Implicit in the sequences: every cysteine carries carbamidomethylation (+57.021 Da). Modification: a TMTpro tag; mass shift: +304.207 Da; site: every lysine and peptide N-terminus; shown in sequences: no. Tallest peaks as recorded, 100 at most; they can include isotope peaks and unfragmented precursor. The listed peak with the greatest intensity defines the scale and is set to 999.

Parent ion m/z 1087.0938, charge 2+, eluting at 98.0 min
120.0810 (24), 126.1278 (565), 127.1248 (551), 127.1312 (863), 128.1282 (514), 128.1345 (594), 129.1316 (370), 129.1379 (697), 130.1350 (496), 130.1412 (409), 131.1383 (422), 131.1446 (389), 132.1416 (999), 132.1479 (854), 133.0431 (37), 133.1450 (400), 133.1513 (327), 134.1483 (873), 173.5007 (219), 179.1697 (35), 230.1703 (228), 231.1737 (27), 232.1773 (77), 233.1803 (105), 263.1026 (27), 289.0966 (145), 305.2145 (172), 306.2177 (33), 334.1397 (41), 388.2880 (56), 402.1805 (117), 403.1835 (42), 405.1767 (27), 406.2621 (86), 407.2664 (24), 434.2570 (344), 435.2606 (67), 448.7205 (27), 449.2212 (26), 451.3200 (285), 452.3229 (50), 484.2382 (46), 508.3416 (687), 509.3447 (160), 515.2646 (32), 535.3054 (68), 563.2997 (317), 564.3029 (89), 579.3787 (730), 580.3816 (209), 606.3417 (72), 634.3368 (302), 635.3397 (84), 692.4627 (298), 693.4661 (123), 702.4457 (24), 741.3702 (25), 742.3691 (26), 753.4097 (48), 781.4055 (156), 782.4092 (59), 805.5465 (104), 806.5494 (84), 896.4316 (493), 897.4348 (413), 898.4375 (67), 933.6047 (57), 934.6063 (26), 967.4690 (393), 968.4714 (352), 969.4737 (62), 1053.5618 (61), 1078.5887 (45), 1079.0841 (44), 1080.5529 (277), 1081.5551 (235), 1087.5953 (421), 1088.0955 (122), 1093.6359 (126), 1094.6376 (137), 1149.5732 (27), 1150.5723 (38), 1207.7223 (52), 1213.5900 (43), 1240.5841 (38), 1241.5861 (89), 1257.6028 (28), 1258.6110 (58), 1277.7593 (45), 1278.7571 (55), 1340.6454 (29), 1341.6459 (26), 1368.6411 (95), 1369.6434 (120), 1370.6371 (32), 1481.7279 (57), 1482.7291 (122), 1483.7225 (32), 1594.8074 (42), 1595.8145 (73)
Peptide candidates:
1. EEAFDAICQLIAGK	confident
Modified residues: only the fixed ones | Chemical formula: C84[13C]14H159N19[15N]4O29S | Matched intensity: 90% | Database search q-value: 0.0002 | Protein: Tubulin polymerization-promoting protein family member 3 (Tppp3, Q5PPN5) | Position in protein: 93-106 | Neutral mass: 2172.173 Da | Order not shown by the fragments: none
Annotation: [(451.3200, "y1"), (508.3416, "y2"), (579.3787, "y3"), (692.4627, "y4"), (805.5465, "y5"), (933.6047, "y6"), (1093.6359, "y7"), (1277.7593, "y9"), (434.2570, "b1"), (563.2997, "b2"), (634.3368, "b3"), (781.4055, "b4"), (896.4316, "b5"), (967.4690, "b6"), (1080.5529, "b7"), (1240.5841, "b8"), (1368.6411, "b9"), (1481.7279, "b10"), (1594.8074, "b11"), (406.2621, "a1"), (535.3054, "a2"), (606.3417, "a3"), (753.4097, "a4"), (1340.6454, "a9"), (1078.5887, "parent-NH3++"), (263.1026, "FD internal"), (289.0966, "CQ internal"), (334.1397, "AFD internal"), (402.1805, "ICQ internal"), (405.1767, "AFDA internal"), (515.2646, "ICQL internal"), (120.0810, "immonium F"), (133.0431, "immonium C(cam)"), (305.2145, "cleaved tag"), (126.1278, "reporter"), (127.1248, "reporter"), (127.1312, "reporter"), (128.1282, "reporter"), (128.1345, "reporter"), (129.1316, "reporter"), (129.1379, "reporter"), (130.1350, "reporter"), (130.1412, "reporter"), (131.1383, "reporter"), (131.1446, "reporter"), (132.1416, "reporter"), (132.1479, "reporter"), (133.1450, "reporter"), (133.1513, "reporter"), (134.1483, "reporter"), (306.2177, "cleaved tag isotope"), (403.1835, "ICQ internal isotope"), (407.2664, "a1 isotope"), (435.2606, "b1 isotope"), (452.3229, "y1 isotope"), (509.3447, "y2 isotope"), (564.3029, "b2 isotope"), (580.3816, "y3 isotope"), (635.3397, "b3 isotope"), (693.4661, "y4 isotope"), (782.4092, "b4 isotope"), (806.5494, "y5 isotope"), (897.4348, "b5 isotope"), (898.4375, "b5 2nd isotope"), (934.6063, "y6 isotope"), (968.4714, "b6 isotope"), (969.4737, "b6 2nd isotope"), (1079.0841, "parent-NH3++ isotope"), (1081.5551, "b7 isotope"), (1094.6376, "y7 isotope"), (1278.7571, "y9 isotope"), (1341.6459, "a9 isotope"), (1369.6434, "b9 isotope"), (1370.6371, "b9 2nd isotope"), (1595.8145, "b11 isotope")]

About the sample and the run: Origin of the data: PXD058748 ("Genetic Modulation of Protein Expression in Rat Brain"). The sample material stems from Rattus norvegicus. Sample conditions: material: whole brain. The digest was prepared with trypsin. MS2 spectra: HCD, acquired on Orbitrap Fusion.